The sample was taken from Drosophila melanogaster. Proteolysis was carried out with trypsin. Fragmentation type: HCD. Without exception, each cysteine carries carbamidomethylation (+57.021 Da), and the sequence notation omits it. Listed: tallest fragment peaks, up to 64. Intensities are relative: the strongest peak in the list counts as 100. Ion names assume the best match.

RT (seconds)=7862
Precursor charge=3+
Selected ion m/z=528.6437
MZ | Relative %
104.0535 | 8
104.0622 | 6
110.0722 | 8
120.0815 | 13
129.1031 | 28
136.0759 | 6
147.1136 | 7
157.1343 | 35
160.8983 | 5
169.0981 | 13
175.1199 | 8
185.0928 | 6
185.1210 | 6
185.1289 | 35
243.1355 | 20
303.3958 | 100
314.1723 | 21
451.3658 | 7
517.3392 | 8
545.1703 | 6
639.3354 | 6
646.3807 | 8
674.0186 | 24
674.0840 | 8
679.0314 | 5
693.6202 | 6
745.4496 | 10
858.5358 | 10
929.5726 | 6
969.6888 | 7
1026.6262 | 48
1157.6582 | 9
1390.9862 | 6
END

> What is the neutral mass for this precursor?
Neutral mass: 1582.909 Da; formula: (m/z − 1.00728) × 3.

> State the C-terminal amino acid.
The residue is lysine (K).

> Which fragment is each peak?
| m/z | ion |
|---|---|
| 104.05 | imm M |
| 129.10 | y1-H2O |
| 147.11 | y1 |
| 157.13 | a2 |
| 185.13 | b2 |
| 314.17 | internal-ALE |
| 517.34 | y4 |
| 639.34 | internal-PAIVEE |
| 646.38 | y5 |
| 745.45 | y6 |
| 858.54 | y7 |
| 929.57 | y8 |
| 1026.63 | y9 |
| 1157.66 | y10 |

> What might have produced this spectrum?
IALEMPAIVEELKK
Confidence: 0.98

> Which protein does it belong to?
LD38503p (Dmel\CG4942, Q9VST8), residues 119 to 132.